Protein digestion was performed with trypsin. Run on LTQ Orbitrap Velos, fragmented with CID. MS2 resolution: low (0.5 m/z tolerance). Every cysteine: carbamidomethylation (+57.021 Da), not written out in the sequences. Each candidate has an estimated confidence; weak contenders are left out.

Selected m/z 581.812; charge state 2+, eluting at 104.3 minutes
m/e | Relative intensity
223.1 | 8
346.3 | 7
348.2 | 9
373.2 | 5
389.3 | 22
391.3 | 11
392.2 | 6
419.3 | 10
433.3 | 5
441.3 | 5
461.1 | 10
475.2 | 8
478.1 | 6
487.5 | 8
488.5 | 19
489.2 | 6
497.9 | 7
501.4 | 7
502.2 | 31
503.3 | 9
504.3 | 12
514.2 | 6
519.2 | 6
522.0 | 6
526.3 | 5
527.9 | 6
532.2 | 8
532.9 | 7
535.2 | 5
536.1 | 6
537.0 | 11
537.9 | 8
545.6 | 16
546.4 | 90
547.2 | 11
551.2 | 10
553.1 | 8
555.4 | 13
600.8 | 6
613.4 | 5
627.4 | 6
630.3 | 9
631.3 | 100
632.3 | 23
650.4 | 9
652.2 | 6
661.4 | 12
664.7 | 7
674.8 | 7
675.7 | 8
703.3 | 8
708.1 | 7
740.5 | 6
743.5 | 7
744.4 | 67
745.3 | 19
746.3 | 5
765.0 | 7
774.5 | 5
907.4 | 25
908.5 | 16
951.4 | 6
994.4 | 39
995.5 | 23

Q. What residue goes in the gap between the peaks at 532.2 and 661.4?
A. The spacing comes out at 129.2. That corresponds to glutamate (E), residue mass 129.0.

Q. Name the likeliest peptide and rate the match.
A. APSYIEIFGR(+10), very high, 99%

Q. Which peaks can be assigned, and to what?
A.
- y3+, 389.3
- y4+, 502.2
- y5+, 631.3
- y6+, 744.4
- y7+, 907.4
- y8+, 994.4
- y9++, 546.4
- b4+, 419.3
- b5+, 532.2
- b6+, 661.4
- b7+, 774.5
- b5-H2O+, 514.2
- a5+, 504.3
- y4+ isotope, 503.3
- y5+ isotope, 632.3
- y6+ isotope, 745.3
- y7+ isotope, 908.5
- y8+ isotope, 995.5

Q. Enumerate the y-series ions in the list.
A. y3, y4, y5, y6, y7, y8 and y9.